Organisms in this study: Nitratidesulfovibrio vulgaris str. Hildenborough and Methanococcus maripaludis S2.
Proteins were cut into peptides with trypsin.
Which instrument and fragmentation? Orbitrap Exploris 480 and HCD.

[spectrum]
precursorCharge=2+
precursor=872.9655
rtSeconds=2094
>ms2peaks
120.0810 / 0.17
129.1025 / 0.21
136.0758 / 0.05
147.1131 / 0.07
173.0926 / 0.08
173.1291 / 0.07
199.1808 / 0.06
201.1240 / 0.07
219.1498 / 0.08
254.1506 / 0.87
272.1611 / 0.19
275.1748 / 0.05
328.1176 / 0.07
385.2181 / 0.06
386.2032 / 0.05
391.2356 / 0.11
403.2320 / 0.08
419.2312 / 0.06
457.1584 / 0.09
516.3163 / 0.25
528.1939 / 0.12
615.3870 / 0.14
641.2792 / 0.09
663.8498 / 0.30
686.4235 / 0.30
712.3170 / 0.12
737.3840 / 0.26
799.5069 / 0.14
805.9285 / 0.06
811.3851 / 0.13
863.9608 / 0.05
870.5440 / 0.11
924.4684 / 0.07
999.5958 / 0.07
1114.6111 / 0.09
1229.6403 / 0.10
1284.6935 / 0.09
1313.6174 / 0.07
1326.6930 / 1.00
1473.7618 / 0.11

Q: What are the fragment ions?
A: 147.1131 = y1 +K, 275.1748 = y2 +Q, 403.2320 = y3 +Q, 516.3163 = y4 +L, 615.3870 = y5 +V, 686.4235 = y6 +A, 799.5069 = y7 +I, 870.5440 = y8 +A, 999.5958 = y9 +E, 1114.6111 = y10 +D, 1229.6403 = y11 +D, 1326.6930 = y12 +P, 663.8498 = y12²⁺, 1473.7618 = y13 +F, 737.3840 = y13²⁺, 173.0926 = b2 +AT, 272.1611 = b3 +V, 419.2312 = b4 +F, 129.1025 = y1-H2O, 385.2181 = y3-H2O, 386.2032 = y3-NH3, 254.1506 = b3-H2O, 391.2356 = a4, 863.9608 = p-H2O²⁺, 173.1291 = int. TV-CO, 201.1240 = int. TV, 328.1176 = int. PDD, 457.1584 = int. PDDE, 528.1939 = int. PDDEA, 641.2792 = int. PDDEAI, 120.0810 = immonium F

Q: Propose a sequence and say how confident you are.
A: {"ATVFPDDEAIAVLQQK": 0.99}

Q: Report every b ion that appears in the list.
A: b2, b3 and b4.